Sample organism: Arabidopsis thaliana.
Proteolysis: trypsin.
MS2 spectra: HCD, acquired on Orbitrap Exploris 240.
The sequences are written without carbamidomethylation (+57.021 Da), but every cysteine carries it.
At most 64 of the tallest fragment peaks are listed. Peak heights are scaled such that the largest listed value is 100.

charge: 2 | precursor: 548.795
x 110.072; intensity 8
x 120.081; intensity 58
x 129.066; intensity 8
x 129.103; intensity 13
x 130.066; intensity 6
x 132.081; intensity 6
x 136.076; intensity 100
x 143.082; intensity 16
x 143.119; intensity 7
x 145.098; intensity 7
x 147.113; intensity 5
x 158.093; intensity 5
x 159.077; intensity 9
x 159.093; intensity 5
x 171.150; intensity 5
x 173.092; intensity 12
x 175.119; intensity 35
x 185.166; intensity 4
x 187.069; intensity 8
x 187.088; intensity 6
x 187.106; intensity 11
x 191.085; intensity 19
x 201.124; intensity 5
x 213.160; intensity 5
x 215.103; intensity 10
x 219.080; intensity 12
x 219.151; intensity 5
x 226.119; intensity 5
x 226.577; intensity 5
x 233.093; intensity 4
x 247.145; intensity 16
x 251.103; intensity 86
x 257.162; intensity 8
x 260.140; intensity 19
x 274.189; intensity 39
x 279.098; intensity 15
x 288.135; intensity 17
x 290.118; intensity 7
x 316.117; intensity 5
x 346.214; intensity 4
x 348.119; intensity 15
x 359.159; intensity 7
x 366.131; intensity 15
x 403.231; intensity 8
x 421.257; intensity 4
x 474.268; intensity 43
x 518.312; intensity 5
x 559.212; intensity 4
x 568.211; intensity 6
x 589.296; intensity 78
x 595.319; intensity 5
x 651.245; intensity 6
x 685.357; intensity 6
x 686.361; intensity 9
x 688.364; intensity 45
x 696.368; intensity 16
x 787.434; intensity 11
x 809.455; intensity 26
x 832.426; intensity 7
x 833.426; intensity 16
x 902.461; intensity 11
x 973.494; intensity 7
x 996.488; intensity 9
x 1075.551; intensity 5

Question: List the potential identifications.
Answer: TWLTSLGYR (98%)

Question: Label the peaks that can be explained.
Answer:
ion	m/z
imm Y	136.08
y1-NH3	158.09
imm W	159.09
y1	175.12
a2	260.14
b2	288.14
b5	589.30
y5	595.32
y6	696.37
y7	809.46
Probably mixed in: DYSMATADVVDAEVR [z=3] - y2 274.19, b2 279.10, b3 366.13, y3 403.23, y4 474.27, b5 568.21, y6 688.36, y7 787.43, y8 902.46, y9 973.49